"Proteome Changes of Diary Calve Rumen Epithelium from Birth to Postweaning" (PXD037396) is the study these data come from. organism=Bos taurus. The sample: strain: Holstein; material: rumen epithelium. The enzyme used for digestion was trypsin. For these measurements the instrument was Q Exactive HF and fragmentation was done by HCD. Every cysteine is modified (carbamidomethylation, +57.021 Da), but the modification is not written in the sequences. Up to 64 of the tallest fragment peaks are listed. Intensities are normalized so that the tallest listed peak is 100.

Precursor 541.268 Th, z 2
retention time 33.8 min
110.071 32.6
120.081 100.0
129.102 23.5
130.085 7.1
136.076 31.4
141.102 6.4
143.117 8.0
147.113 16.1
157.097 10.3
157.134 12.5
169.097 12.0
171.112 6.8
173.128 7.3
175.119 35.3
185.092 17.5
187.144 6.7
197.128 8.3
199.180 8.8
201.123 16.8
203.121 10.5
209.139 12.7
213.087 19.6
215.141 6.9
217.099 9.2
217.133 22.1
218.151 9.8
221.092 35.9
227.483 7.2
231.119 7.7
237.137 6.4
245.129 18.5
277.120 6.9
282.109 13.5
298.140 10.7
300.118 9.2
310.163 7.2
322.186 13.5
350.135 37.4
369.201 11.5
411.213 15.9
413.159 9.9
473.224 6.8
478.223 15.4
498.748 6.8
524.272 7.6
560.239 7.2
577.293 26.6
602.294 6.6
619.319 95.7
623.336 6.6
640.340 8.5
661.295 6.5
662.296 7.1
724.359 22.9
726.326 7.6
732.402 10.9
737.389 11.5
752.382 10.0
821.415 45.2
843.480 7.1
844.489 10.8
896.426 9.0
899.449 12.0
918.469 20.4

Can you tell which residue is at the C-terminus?
Arginine, symbol R.

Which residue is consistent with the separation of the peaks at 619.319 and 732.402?
Subtraction gives 113.083, which matches the residue mass of leucine or isoleucine (L/I) (113.084).

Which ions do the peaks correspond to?
175.119 -> y1 +R | 322.186 -> y2 +F | 619.319 -> y5 +PAE | 310.163 -> y5^2 | 732.402 -> y6 +I | 918.469 -> y8 +GE | 221.092 -> b2 +YG | 350.135 -> b3 +E | 602.294 -> y5-NH3 | 298.140 -> int(PAE) | 120.081 -> immonium F | 136.076 -> immonium Y

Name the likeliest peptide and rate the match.
YGEIPAEFR [high]

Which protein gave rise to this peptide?
Elongation factor G, mitochondrial (GFM1, A0AAA9TGR1), residues 244 to 252.

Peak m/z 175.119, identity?
The peak at m/z 175.119 belongs to y1, i.e. the last residue (R), charge 1+.

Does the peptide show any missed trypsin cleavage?
It has none.

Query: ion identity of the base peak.
That peak, m/z 120.081, is immonium F: the immonium ion of phenylalanine.